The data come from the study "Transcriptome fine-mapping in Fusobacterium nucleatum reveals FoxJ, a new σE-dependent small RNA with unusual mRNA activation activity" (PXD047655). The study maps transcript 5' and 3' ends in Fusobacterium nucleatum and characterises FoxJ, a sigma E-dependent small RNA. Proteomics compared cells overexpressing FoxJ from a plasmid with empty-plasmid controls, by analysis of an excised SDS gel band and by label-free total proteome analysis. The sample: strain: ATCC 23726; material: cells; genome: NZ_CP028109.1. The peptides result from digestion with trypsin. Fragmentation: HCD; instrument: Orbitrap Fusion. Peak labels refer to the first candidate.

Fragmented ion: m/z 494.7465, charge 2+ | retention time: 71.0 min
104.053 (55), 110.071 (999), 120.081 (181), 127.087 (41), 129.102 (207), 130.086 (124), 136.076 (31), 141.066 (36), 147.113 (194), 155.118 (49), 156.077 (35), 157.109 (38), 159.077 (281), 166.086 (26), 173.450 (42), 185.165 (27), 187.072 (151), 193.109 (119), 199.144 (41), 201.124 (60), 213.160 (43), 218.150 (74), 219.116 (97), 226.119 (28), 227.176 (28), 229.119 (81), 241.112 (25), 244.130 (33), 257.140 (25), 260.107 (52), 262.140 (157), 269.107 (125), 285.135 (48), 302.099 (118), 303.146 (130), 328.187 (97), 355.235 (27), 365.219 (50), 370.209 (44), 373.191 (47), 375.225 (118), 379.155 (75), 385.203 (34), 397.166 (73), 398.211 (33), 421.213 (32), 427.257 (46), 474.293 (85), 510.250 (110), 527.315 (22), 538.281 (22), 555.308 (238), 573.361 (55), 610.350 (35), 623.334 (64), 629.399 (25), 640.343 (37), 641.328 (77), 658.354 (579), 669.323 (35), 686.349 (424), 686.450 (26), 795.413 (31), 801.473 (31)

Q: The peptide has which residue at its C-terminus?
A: Phenylalanine, F.

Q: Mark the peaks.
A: 166.086 = y1 +F, 303.146 = y2 +H, 385.203 = b3 +RPM, 555.308 = b5 +IG, 686.349 = b6 +M, 285.135 = y2-18, 538.281 = b5-17, 669.323 = b6-17, 527.315 = a5, 658.354 = a6, 104.053 = imm. M, 110.071 = imm. H, 120.081 = imm. F

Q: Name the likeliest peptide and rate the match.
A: RPMIGMHF
Reliability: 90%
Competing matches: nothing close

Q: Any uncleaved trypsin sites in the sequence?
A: Count: 0.

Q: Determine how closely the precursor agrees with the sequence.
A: Using the theoretical m/z of 494.7464, one obtains an error of +0.2 ppm.

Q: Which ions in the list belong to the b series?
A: b3, b5 and b6.